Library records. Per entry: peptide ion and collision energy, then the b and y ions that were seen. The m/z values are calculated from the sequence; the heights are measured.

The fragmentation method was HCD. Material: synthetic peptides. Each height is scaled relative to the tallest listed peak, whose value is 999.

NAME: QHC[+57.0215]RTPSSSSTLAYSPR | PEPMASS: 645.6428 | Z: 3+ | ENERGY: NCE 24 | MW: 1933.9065
          mz            I          Ion
--------------------------------------
     266.125          107         b(2)
     272.172           53         y(2)
     359.204          220         y(3)
     404.222           44       y(7)++
     521.230           40       b(9)++
     522.267          644         y(4)
     564.746           55      b(10)++
     593.304          999         y(5)
     615.270          177      b(11)++
     626.812          112      y(12)++
     671.812          236      b(12)++
     706.388          468         y(6)
     755.386           36      y(14)++
     780.357           44         b(6)
     788.862          102      b(14)++
     807.436          211         y(7)
     835.402          499      y(15)++
     894.468          160         y(8)
     981.500          103         y(9)
    1068.532           37        y(10)

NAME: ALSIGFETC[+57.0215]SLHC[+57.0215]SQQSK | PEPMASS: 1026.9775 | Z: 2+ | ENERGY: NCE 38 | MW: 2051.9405
          mz            I          Ion
--------------------------------------
     147.113          388         y(1)
     185.128          870         b(2)
     234.145          288         y(2)
     272.160          999         b(3)
     362.203          224         y(3)
     577.294          414         y(5)
     668.293           66      y(11)++
     737.325          753         y(6)
     874.384          950         y(7)
     987.468          214         y(8)
    1074.500          222         y(9)
    1234.530          226        y(10)
    1335.578          326        y(11)
    1464.621          145        y(12)
    1668.710          155        y(14)

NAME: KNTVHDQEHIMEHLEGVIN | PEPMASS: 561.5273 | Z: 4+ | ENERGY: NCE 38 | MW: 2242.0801
          mz            I          Ion
--------------------------------------
     133.061          999         y(1)
     243.145           78         b(2)
     246.145           52         y(2)
     443.261           60         b(4)
     474.234           54     y(12)+++
     488.230           47     b(12)+++
     533.916          514     b(13)+++
     545.257          358       b(9)++
     601.799          191      b(10)++
     614.625          208     b(15)+++
     633.632          482     b(16)+++
     633.972          313     y(16)+++
     667.320          110      b(11)++
     695.347          112         b(6)
     731.841          551      b(12)++
     800.370          615      b(13)++
     921.434           75      b(15)++
     949.944          142      b(16)++
     950.455           82      y(16)++
     952.448           65         b(8)